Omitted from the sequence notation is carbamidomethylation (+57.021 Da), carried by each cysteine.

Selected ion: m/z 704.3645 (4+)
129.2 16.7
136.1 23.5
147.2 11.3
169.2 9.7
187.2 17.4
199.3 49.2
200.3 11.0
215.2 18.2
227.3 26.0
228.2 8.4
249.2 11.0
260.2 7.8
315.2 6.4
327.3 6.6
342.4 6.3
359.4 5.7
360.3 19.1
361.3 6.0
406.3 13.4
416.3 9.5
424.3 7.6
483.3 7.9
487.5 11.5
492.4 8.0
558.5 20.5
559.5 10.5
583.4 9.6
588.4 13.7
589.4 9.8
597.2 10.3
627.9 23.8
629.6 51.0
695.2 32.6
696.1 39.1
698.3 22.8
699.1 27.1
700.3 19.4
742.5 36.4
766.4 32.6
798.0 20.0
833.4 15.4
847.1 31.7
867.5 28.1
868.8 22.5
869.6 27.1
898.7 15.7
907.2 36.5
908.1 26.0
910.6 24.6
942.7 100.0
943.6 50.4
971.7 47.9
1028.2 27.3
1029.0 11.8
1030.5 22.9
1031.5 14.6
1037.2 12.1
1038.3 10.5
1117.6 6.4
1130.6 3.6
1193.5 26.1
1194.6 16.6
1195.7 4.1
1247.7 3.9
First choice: EFM[Oxidation]NSEKPVASICHGQQILAAAGVLK, probability 99%
Elemental formula: C122H200N34O38S2
Error: +3.0 ppm
Intensity explained: 29%
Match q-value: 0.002
Measured neutral mass: 2813.429 Da
Order not fixed by the main ion series: E1-F2, N4-A10, S11-Q16, Q17-I18
Assignments:
129.2	y1-H2O
147.2	y1
249.2	a2
260.2	y2
315.2	y7^2
342.4	y3-NH3
359.4	y3
406.3	b3-H2O
416.3	y4
424.3	b3
487.5	y5
492.4	y10^2
558.5	y6
629.6	y7
742.5	y8
798.0	y23^3
833.4	y16^2
847.1	y24^3
971.7	b17-H2O^2
1028.2	b18-H2O^2
1037.2	b18^2

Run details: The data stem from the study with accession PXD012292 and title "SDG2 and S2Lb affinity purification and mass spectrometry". The origin of the sample is Arabidopsis thaliana. The peptides come from proteins digested with trypsin. Data acquired on Orbitrap Fusion. MS2 resolution: low (0.5 m/z tolerance).